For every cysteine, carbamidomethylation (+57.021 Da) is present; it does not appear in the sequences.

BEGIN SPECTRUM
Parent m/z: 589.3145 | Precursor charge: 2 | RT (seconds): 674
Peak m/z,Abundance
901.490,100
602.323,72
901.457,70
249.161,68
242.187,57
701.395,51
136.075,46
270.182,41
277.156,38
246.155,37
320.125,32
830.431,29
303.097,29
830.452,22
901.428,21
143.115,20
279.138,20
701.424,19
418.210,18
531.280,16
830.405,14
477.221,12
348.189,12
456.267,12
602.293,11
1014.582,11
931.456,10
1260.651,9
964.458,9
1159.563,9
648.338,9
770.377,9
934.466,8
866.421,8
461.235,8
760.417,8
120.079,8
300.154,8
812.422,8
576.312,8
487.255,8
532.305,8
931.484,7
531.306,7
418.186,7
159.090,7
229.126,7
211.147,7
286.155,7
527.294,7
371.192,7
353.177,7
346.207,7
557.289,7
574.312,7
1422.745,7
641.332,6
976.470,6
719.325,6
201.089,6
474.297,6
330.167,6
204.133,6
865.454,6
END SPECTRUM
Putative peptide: YLAEVAIGDAR, probability 99%
Modifications: none
Molecular formula: C52H84N14O17
Calculated mass: 1176.6139 Da
Bonds covered: 7 of 10
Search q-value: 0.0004
Observed mass: 1176.614 Da
Order not fixed by the main ion series: Y1-L2, G8-D9, A10-R11
Fragment assignments:
901.49 → y9
602.32 → y6
249.16 → a2
701.40 → y7
136.08 → Y immonium
277.16 → b2
246.16 → y2
830.43 → y8
418.21 → y4
531.28 → y5
348.19 → b3
760.42 → b7
300.15 → internal AEV
812.42 → y8-18
576.31 → b5
229.13 → y2-17
371.19 → internal AEVA

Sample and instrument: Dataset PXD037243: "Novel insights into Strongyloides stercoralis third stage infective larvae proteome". This one is from Strongyloides stercoralis. The sample: material: infective third-stage larvae (iL3); time: 3 days agar plate culture; extract: RapiGest SF in TEAB lysate, tryptic digest. Proteins were proteolysed with trypsin. Spectrometer: TripleTOF 5600.